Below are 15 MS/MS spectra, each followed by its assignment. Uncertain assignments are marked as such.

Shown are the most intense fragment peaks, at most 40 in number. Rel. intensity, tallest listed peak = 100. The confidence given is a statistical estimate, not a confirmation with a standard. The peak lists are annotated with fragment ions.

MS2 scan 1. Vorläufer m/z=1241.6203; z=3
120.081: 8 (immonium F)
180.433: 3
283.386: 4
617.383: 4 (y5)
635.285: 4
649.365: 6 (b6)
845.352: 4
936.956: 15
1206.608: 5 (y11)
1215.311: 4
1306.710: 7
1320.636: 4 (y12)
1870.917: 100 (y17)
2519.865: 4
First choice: GFAFLLPEDTSLSDVFIPPNELNTAMNGDIVMVR - 0.60

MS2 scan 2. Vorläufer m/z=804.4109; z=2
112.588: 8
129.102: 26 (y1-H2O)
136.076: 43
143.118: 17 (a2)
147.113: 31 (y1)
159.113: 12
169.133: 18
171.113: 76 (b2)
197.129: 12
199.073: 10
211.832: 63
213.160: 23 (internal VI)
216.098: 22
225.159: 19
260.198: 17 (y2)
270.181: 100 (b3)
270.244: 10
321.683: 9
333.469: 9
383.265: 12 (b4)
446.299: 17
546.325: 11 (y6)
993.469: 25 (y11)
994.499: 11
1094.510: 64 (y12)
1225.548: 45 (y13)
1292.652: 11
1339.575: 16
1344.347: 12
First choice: VAVIMTGMGSDGTAGLK - 0.99
Modified residues: none
Molecular formula: C67H118N18O23S2
Calculated mass: 1606.8059 Da
Cleavages seen: 8 of 16
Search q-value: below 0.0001

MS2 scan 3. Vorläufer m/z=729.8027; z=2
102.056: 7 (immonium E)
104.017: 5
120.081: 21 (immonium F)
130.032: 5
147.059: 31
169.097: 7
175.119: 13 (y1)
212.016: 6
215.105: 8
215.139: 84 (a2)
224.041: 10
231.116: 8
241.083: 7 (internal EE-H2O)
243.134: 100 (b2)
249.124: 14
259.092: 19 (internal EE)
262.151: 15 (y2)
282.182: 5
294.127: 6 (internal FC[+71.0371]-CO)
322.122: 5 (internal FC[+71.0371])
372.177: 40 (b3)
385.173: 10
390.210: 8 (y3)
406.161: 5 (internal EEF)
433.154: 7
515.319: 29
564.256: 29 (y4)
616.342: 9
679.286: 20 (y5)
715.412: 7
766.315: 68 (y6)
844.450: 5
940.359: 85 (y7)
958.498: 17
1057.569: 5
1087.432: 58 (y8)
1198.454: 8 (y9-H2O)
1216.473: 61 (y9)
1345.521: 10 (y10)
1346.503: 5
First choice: IEEFC[+71.0371]SDC[+71.0371]QSR - 0.90

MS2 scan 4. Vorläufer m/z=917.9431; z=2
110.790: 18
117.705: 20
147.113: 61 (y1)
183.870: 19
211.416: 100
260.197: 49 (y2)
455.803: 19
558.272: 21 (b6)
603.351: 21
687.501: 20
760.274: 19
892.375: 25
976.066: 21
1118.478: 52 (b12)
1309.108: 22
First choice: GATRGDGTTGEDITENLK - 0.60

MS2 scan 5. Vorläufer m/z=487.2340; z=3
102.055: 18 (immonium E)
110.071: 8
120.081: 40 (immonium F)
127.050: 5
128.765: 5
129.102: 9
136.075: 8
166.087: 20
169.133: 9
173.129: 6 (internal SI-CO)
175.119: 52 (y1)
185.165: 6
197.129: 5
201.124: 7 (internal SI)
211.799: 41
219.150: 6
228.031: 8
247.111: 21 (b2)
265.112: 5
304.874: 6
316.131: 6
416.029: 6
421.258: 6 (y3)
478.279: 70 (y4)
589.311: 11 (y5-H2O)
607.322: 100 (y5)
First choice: VM[Oxidation]FDGSSIEGFVR - 0.90
Modified residues: oxidation on M2
Molecular formula: C64H98N16O21S
Calculated mass: 1458.6813 Da
Cleavages seen: 5 of 12
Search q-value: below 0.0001

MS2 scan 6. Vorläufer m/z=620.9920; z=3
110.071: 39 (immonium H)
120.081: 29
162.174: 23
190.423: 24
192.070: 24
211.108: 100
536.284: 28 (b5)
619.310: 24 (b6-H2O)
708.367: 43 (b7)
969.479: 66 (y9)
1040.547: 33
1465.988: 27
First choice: HLDAVTAIAGSGPAYVYR - 0.60

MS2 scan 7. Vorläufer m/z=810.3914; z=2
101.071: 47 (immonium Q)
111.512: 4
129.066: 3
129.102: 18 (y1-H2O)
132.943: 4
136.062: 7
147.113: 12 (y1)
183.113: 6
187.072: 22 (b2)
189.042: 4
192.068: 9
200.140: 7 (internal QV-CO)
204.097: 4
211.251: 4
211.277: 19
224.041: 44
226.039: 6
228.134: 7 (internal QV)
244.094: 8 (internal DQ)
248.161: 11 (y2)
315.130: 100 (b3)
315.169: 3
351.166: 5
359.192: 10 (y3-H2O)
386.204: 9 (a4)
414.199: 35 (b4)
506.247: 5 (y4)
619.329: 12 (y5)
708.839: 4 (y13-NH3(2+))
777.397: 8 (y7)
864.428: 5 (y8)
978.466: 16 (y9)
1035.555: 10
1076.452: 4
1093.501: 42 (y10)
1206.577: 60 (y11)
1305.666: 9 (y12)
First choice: ADQVIDNSGTLEETK - 0.99
Modified residues: none
Molecular formula: C66H110N18O29
Calculated mass: 1618.7686 Da
Cleavages seen: 11 of 14
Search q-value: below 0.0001

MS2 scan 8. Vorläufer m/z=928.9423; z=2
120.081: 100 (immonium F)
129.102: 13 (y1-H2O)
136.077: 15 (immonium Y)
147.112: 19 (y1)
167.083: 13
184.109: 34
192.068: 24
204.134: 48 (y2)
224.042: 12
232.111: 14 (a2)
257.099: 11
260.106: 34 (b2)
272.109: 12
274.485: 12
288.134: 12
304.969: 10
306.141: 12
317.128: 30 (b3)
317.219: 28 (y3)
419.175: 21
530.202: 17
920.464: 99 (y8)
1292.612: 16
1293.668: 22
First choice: QMGFTAETAPLDDYIGK - 0.90
Modified residues: none
Molecular formula: C82H125N19O28S
Calculated mass: 1855.8662 Da
Cleavages seen: 6 of 16
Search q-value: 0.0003

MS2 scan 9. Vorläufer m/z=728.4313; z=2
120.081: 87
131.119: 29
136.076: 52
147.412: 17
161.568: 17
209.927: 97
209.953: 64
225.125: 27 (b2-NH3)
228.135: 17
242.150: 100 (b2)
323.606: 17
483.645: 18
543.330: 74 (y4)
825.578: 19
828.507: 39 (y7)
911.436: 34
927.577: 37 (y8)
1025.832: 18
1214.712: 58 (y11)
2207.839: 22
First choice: IQSSIVTAIPLWK - 0.90
Modified residues: none
Molecular formula: C69H114N16O18
Calculated mass: 1454.8497 Da
Cleavages seen: 4 of 12
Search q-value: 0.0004

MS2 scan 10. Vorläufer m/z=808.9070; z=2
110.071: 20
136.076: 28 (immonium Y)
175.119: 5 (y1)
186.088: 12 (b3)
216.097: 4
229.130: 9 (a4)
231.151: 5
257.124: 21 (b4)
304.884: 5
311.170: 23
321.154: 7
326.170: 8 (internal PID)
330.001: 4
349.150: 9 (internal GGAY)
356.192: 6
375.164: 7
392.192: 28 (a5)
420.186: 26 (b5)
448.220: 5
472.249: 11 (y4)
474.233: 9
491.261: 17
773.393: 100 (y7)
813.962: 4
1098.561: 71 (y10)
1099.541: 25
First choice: AGGAYVPIDPGFPAER - 0.90
Modified residues: none
Molecular formula: C74H109N19O22
Calculated mass: 1615.7995 Da
Cleavages seen: 7 of 15
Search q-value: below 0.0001

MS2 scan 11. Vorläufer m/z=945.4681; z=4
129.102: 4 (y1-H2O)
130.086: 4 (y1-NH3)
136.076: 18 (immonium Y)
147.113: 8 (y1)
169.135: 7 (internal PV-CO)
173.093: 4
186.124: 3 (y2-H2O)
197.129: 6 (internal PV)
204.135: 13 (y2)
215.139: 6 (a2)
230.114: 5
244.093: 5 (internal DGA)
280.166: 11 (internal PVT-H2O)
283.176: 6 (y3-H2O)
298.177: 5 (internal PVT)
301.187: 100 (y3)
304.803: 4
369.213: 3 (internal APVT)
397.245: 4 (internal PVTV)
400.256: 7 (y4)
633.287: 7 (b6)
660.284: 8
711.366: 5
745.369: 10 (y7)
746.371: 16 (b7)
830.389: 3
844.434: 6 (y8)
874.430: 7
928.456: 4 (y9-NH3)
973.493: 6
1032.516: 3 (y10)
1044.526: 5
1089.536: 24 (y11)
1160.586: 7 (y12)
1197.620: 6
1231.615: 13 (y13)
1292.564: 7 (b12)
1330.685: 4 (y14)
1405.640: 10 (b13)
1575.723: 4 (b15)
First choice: IEDGAFIGC[+71.0371]NSNLVAPVTVGEGAYVAAGSTVTEDVPGK - 0.90

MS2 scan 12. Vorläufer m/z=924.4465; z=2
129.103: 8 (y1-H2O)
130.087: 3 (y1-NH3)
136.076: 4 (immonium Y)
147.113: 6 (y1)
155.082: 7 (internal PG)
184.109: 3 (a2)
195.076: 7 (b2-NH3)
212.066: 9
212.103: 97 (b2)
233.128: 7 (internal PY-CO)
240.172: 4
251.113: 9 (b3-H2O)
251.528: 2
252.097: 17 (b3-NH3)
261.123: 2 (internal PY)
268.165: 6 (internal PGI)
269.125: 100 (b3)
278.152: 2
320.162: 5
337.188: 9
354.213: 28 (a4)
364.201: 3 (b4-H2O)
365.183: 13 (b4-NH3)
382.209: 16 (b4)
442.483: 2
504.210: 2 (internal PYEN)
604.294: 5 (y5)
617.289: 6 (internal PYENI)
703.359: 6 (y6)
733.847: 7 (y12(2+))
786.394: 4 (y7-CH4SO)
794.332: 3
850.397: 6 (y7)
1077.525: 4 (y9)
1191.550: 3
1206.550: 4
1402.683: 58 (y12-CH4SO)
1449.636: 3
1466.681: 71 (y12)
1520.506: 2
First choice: NPGIPYENIM[Oxidation]VQEAEK - 0.99
Modified residues: oxidation on M10
Molecular formula: C80H126N20O28S
Calculated mass: 1846.8771 Da
Cleavages seen: 8 of 15
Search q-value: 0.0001

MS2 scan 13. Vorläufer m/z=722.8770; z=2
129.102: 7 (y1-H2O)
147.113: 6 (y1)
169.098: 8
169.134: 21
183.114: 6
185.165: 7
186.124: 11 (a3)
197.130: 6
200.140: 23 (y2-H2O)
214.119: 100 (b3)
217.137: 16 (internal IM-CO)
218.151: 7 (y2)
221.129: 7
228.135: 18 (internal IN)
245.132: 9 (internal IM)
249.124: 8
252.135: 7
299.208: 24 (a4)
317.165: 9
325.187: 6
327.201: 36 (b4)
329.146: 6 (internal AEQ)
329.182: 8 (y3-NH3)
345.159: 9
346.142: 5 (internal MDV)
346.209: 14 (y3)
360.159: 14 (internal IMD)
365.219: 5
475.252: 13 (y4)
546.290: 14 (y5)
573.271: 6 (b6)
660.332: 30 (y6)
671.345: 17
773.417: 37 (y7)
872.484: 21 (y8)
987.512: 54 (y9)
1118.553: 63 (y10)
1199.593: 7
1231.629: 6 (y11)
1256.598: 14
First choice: GGVIMDVINAEQAK - 0.99
Modified residues: none
Molecular formula: C61H105N17O21S
Calculated mass: 1443.7392 Da
Cleavages seen: 11 of 13
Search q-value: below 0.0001

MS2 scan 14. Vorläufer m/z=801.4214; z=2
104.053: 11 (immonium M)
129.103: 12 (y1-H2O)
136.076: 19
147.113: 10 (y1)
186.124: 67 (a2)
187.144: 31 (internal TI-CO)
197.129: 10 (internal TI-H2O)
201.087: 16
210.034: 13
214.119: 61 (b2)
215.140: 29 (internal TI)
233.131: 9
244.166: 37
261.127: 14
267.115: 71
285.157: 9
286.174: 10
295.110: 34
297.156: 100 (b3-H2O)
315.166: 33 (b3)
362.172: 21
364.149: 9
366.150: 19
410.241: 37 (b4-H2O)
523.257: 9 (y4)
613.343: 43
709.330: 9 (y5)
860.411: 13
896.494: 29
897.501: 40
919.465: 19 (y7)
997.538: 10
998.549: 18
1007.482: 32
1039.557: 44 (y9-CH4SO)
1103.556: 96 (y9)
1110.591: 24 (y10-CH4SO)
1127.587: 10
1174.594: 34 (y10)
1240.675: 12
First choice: NVTIAPSPLWM[Oxidation]QTK - 0.99
Modified residues: oxidation on M11
Molecular formula: C72H116N18O21S
Calculated mass: 1600.8283 Da
Cleavages seen: 8 of 13
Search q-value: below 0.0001

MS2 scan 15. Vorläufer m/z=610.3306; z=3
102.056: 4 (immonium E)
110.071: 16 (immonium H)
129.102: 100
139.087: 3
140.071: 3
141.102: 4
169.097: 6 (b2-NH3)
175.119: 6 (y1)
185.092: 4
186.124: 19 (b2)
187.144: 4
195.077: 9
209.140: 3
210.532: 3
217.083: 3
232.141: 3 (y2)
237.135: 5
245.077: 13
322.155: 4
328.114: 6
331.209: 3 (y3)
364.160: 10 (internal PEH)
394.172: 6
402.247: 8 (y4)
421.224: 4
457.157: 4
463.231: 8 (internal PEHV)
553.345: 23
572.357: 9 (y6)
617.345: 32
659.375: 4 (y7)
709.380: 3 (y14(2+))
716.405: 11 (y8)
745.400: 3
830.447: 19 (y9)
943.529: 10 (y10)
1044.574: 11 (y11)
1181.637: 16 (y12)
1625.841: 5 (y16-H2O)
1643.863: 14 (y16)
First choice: GKPEHVHTLNGSGLAVGR - 0.99
Modified residues: none
Molecular formula: C78H129N27O24
Calculated mass: 1827.9704 Da
Cleavages seen: 13 of 17
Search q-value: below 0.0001

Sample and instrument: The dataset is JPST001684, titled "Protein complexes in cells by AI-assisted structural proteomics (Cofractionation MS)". The sample derives from Bacillus subtilis subsp. subtilis str. 168. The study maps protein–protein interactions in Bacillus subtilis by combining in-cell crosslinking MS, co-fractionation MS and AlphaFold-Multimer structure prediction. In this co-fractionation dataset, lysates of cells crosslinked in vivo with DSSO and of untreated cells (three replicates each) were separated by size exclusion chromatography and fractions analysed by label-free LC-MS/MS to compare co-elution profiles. Digested with trypsin. What were the spectra measured on? Q Exactive.